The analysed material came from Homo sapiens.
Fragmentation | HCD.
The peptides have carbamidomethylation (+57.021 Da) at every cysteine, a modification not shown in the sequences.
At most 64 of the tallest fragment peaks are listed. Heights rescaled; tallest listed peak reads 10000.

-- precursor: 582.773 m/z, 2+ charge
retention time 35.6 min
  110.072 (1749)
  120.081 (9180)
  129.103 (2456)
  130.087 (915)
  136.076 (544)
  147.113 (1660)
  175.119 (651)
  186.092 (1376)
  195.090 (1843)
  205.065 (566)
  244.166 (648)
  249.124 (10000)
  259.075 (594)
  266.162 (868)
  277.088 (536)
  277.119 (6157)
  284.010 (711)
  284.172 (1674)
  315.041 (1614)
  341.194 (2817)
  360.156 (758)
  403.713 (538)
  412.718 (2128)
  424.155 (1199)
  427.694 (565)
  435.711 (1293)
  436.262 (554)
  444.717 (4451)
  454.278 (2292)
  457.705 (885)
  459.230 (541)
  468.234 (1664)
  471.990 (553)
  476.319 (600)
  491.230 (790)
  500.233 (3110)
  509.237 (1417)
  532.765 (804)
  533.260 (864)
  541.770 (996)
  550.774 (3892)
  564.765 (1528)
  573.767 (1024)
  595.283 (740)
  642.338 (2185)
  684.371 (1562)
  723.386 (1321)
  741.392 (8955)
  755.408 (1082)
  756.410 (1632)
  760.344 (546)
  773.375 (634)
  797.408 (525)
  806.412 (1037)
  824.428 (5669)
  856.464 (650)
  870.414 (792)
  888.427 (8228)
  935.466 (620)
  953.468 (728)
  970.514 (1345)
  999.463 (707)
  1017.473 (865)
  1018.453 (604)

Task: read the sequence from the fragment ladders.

Precursor record: m/z 582.773 | charge 2+ | neutral mass 1163.531 Da.

The y series goes from the C-terminus, and its starting value is water plus a proton (19.018):
y1 147.113: +128.095 = K
y2 284.172: +137.059 = H
y3 341.194: +57.022 = G
y4 454.278: +113.084 = L/I
y6 684.371: +230.093 = a gap, perhaps E + T, or M + V
y7 741.392: +57.021 = G
y8 888.427: +147.035 = M(+15.99)
y9 1017.473: +129.046 = E
From the end of the y ladder to the whole peptide (MH+): 147.07 = F

The b series goes from the N-terminus, and its starting value is a proton (1.007):
b2 277.119: +276.112 = a gap, perhaps E + F
b3 424.155: +147.036 = M(+15.99)

From these steps alone: FEM[Oxidation]G[230.093 Da]LGHK. Any L could be I.

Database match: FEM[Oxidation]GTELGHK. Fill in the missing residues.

TE weighs 230.090, for the gap of 230.093.
The whole peptide comes to 1163.528 Da, against 1163.531 measured.

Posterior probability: 0.99
Explained peaks: 110.07: immonium H, 120.08: immonium F, 129.10: y1-H2O, 130.09: y1-NH3, 147.11: y1, 195.09: internal-GH, 205.07: internal-M[Oxidation]G, 249.12: a2, 259.08: internal-EM[Oxidation]-H2O, 266.16: y2-H2O, 277.09: internal-EM[Oxidation], 277.12: b2, 284.17: y2, 341.19: y3, 360.16: b3-CH4SO, 412.72: y8-CH4SO^2, 424.16: b3, 435.71: y8-H2O^2, 444.72: y8^2, 454.28: y4, 500.23: y9-H2O^2, 509.24: y9^2, 550.77: prec-CH4SO^2, 573.77: prec-H2O^2, 684.37: y6, 723.39: y7-H2O, 741.39: y7, 824.43: y8-CH4SO, 870.41: y8-H2O, 888.43: y8, 953.47: y9-CH4SO, 999.46: y9-H2O, 1017.47: y9